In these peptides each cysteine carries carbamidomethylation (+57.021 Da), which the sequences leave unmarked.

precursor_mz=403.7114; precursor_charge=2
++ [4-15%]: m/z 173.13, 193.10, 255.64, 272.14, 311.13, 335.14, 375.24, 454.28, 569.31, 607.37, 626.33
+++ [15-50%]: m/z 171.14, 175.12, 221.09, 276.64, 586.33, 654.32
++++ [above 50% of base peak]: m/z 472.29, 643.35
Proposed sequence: YGNPTVR
ID confidence: firm
Not ruled out: nothing close
Modifications: none
Formula: C35H55N11O11
Theoretical neutral mass: 805.4083 Da
Precursor mass error: -0.0 ppm
Bonds covered: 5 of 6
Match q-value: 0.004
Neutral mass: 805.408 Da
Order not fixed by the main ion series: T5-V6
Fragment ions: 472.29 y4, 643.35 y6, 175.12 y1, 221.09 b2, 586.33 y5, 375.24 y3, 193.10 a2, 569.31 y5-NH3, 335.14 b3, 626.33 y6-NH3, 454.28 y4-H2O

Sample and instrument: Digestion: trypsin. The instrument used was Q Exactive.